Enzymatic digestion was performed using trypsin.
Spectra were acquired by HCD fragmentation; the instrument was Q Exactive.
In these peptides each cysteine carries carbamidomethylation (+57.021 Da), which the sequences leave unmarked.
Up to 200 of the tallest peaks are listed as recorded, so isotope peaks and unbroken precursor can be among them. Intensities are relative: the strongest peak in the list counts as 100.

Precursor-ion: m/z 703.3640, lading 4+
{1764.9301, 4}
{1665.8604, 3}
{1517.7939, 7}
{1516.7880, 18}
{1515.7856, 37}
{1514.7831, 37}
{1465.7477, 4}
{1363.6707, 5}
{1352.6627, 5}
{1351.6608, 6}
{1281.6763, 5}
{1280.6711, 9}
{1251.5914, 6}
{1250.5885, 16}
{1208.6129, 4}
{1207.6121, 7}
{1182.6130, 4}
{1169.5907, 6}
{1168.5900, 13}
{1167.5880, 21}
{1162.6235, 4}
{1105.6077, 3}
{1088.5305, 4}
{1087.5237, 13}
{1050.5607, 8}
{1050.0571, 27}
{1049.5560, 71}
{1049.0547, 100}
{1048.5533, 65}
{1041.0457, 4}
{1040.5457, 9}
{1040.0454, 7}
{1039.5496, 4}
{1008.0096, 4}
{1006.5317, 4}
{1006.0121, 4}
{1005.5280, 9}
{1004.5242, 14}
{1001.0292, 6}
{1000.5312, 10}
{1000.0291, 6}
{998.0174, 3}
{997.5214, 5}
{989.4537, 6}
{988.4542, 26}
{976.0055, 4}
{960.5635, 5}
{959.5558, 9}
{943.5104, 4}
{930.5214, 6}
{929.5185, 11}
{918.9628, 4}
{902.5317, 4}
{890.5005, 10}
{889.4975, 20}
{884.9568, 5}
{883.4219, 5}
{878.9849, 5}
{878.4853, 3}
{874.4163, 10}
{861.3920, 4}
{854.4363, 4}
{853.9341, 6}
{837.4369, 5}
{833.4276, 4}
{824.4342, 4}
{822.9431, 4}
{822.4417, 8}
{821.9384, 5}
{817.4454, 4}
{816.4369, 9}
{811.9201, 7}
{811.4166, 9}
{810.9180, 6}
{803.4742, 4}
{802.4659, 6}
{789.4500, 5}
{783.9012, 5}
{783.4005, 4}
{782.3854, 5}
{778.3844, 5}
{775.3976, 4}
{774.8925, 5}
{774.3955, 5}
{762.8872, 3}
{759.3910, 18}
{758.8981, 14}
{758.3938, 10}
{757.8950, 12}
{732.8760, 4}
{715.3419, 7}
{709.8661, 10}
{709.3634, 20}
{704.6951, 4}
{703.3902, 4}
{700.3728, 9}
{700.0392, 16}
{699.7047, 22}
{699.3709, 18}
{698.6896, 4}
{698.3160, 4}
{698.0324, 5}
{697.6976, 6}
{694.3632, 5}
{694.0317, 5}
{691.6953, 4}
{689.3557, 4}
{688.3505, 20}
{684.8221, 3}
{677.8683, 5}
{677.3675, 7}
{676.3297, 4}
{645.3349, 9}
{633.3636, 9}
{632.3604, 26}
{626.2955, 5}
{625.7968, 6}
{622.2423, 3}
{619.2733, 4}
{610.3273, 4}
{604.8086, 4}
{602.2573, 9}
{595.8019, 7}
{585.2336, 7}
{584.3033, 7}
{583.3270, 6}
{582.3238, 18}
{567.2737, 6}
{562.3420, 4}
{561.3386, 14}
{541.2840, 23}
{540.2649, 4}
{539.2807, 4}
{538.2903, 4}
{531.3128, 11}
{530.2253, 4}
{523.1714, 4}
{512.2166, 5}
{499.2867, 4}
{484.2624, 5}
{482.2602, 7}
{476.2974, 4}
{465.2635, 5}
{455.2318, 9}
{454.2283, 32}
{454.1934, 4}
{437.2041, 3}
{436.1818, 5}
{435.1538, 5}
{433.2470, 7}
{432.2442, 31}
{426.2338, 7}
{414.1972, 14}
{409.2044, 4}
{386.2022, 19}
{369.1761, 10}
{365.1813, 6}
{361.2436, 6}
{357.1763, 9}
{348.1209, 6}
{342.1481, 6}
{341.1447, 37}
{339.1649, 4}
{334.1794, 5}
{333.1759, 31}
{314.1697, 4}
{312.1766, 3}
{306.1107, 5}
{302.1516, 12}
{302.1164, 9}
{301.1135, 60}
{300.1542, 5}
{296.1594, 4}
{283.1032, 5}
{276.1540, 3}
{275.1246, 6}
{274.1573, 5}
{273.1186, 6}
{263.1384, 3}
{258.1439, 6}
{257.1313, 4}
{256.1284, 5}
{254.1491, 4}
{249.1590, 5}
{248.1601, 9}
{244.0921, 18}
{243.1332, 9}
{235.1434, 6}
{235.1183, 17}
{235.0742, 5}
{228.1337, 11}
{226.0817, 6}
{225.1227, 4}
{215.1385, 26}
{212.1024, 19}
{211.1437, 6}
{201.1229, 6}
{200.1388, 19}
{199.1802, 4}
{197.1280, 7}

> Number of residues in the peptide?
Peptide length = 26 residues.

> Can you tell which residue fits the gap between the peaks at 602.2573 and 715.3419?
The gap is 113.0846, which matches leucine or isoleucine (L/I), residue mass 113.0841.

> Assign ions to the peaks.
GIG internal 228.13
y2-H2O+ 258.14
a3+ 274.16
y2+ 276.15
GEN-H2O internal 283.10
IGE internal 300.15
GEN internal 301.11
GEN internal 13C 302.12
b3+ 302.15
y3+ 333.18
y3+ 13C 334.18
ENI-H2O internal 339.16
PNE internal 341.14
PNE internal 13C 342.15
ENI internal 357.18
IGEN internal 414.20
y4+ 432.24
y4+ 13C 433.25
ENIP internal 454.23
ENIP internal 13C 455.23
LKPH internal 476.30
y5+ 531.31
PNELK internal 582.32
PNELK internal 13C 583.33
y11++ 584.30
b6-NH3+ 585.23
b6+ 602.26
PHLYD internal 626.30
y6+ 632.36
y6+ 13C 633.36
b13-H2O++ 688.35
b7-NH3+ 698.32
y19+++ 699.37
y19+++ 13C 699.70
y19+++ 13C2 700.04
y19+++ 13C3 700.37
y13++ 709.36
y13++ 13C 709.87
b7+ 715.34
y14++ 757.90
y14++ 13C 758.39
y14++ 13C2 758.90
y8+ 802.47
y8+ 13C 803.47
y15++ 821.94
y15++ 13C 822.44
y15++ 13C2 822.94
y16++ 878.49
y16++ 13C 878.98
y9+ 889.50
y9+ 13C 890.50
y18++ 1000.03
y18++ 13C 1000.53
y18++ 13C2 1001.03
y10+ 1004.52
y10+ 13C 1005.53
y10+ 13C2 1006.53
y19-H2O++ 1039.55
y19-NH3++ 1040.05
y19-NH3++ 13C 1040.55
y19-NH3++ 13C2 1041.05
y19++ 1048.55
y19++ 13C 1049.05
y19++ 13C2 1049.56
y19++ 13C3 1050.06
y11+ 1167.59
y11+ 13C 1168.59
y11+ 13C2 1169.59
y12+ 1280.67
y12+ 13C 1281.68
y14+ 1514.78
y14+ 13C 1515.79
y14+ 13C2 1516.79
y14+ 13C3 1517.79

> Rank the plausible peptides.
MGIGENIPNELKPHLYDSGITVVGEK - near certain
Likely co-fragmented peptide: ELASM[Oxidation]AEIYVNDAFGTAHR, charge 3, m/z 704.33; its peaks: b2+ 243.13, y2+ 312.18, b3+ 314.17, y4+ 484.26, y5+ 541.28, b6+ 619.27, y7+ 759.39, y8+ 874.42, y9+ 988.45, y10+ 1087.52, y11+ 1250.59, y12+ 1363.67